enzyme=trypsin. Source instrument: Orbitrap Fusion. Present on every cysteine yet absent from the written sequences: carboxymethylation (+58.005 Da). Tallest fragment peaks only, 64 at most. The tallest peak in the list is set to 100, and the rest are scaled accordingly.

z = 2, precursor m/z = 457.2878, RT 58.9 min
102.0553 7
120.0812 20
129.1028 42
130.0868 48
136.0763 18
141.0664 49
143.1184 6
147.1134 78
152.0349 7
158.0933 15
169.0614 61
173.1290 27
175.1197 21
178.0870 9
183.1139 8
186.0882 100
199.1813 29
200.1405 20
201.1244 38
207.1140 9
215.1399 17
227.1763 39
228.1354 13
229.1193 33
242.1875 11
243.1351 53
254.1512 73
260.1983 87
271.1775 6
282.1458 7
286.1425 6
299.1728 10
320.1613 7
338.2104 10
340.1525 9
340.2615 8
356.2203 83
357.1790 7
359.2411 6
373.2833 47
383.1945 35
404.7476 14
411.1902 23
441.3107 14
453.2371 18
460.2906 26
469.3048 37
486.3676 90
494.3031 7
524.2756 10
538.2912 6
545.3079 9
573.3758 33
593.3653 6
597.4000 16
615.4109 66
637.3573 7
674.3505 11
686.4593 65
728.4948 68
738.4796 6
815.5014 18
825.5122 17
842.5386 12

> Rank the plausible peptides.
{"ANLEILIK": "99%"}

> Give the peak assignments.
147.1134 y1+, 260.1983 y2+, 373.2833 y3+, 486.3676 y4+, 615.4109 y5+, 728.4948 y6+, 842.5386 y7+, 186.0882 b2+, 299.1728 b3+, 129.1028 y1-H2O+, 130.0868 y1-NH3+, 242.1875 y2-H2O+, 597.4000 y5-H2O+, 825.5122 y7-NH3+, 169.0614 b2-NH3+, 282.1458 b3-NH3+, 411.1902 b4-NH3+, 524.2756 b5-NH3+, 637.3573 b6-NH3+, 158.0933 a2+, 271.1775 a3+, 199.1813 internal IL-CO, 200.1405 internal NL-CO, 215.1399 internal LE-CO, 227.1763 internal IL, 228.1354 internal NL, 243.1351 internal LE, 338.2104 internal LEI-H2O, 340.2615 internal ILI, 356.2203 internal LEI, 357.1790 internal NLE, 469.3048 internal LEIL, 102.0553 imm E

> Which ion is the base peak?
m/z 186.0882 = b2+; the first 2 residues (AN), charge 1+.

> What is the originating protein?
MHC class II DR-alpha (SLA-DRA, A0A8D0W4U7), residues 91 to 98; number of other genes with the same peptide: 1.

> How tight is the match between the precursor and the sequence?
The expected m/z is 457.2895, making the error -3.7 ppm.